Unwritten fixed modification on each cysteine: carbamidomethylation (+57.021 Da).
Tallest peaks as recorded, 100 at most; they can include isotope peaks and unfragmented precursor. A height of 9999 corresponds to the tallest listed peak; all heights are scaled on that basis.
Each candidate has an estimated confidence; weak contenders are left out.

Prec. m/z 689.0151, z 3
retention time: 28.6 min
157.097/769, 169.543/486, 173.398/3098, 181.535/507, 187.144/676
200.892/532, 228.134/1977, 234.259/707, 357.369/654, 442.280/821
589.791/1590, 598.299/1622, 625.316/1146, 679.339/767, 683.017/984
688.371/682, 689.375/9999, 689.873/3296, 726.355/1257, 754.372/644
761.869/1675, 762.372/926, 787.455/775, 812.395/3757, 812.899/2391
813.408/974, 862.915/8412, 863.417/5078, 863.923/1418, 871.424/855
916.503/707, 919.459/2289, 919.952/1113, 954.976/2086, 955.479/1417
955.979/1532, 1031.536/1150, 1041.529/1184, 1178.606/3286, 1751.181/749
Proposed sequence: GVALTTASDAHGLGDVADRAPA (good, 90%)
PTMs: none
Elemental formula: C86H141N27O32
Monoisotopic mass: 2064.0236 Da
Backbone bonds with an ion: 10 of 21
From protein: Histidinol-phosphatase (FEAC_18500, A0A0D8FTC4)
Residues: 243-264
Measured neutral mass: 2064.023 Da
Specificity: one end was not made by the enzyme
Ion assignments: 157.097 (b_2) | 228.134 (b_3) | 589.791 (y_12++) | 625.316 (y_13++) | 683.017 (p-H2O+++) | 726.355 (y_15++) | 761.869 (y_16++) | 762.372 (y_16++ isotope) | 812.395 (y_17++) | 812.899 (y_17++ isotope) | 813.408 (y_17++ 2nd isotope) | 862.915 (y_18++) | 863.417 (y_18++ isotope) | 863.923 (y_18++ 2nd isotope) | 871.424 (y_9) | 919.459 (y_19++) | 919.952 (y_19++ isotope) | 954.976 (y_20++) | 955.479 (y_20++ isotope) | 955.979 (y_20++ 2nd isotope) | 1041.529 (y_11) | 1178.606 (y_12)

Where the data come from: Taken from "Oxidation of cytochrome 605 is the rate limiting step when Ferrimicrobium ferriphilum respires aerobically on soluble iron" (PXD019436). Species of origin: Ferrimicrobium acidiphilum DSM 19497. Conditions of this sample: run type: fraction series; strain: DSM 19497; material: cells; fraction: basic reverse phase fraction 07. The digest was prepared with trypsin. Instrument and fragmentation method: Orbitrap Fusion, HCD.